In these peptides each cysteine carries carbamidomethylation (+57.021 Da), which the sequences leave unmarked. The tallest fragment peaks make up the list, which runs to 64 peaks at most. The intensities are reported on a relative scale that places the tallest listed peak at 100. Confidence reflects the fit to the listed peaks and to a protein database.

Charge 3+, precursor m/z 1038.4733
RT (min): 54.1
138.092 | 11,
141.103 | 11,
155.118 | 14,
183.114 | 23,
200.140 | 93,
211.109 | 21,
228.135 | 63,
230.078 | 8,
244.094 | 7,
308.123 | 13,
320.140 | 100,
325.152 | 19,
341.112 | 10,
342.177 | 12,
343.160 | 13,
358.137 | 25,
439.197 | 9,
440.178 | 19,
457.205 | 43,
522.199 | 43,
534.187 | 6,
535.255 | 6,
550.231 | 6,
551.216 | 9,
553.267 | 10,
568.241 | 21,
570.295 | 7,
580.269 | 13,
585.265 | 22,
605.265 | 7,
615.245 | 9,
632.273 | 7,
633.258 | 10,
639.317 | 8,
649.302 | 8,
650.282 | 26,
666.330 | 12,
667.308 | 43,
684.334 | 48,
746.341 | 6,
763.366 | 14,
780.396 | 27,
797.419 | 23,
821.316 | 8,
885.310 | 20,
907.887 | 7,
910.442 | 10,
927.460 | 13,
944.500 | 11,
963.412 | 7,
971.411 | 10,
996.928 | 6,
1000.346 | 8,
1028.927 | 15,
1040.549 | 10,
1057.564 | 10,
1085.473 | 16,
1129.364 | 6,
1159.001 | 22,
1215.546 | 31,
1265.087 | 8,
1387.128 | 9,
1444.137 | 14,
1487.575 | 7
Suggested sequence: NLNDQVLFIDQGN(+0.98)RPLFEDMTDSDCR [60%]; or NLNDQVLFIDQ(+0.98)GNRPLFEDMTDSDCR [25%]
Positional isomers that this scan does not fully resolve.
Source protein: Interleukin-18 (IL18, Q14116); Position in protein: 50-75
Assignments for the first candidate: a2 (200.140) | b2 (228.135) | b6 (684.334) | b6-NH3 (667.308) | b4 (457.205) | y20^2 (1215.546) | b7-NH3 (780.396) | internal-NDQ (358.137) | b7 (797.419) | y19^2 (1159.001) | b5 (585.265) | b5-NH3 (568.241) | b2-NH3 (211.109) | b3-NH3 (325.152) | b4-NH3 (440.178) | y18^2 (1085.473) | y17^2 (1028.927) | b8-NH3 (927.460) | b6-H2O (666.330) | b3 (342.177) | b8 (944.500) | y16^2 (971.411) | b9-NH3 (1040.549) | b9 (1057.564) | b4-H2O (439.197) | internal-ND (230.078) | y21^2 (1265.087) | internal-DQ (244.094)

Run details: Organism: Homo sapiens. Proteolysis was carried out with trypsin. Fragmented using HCD.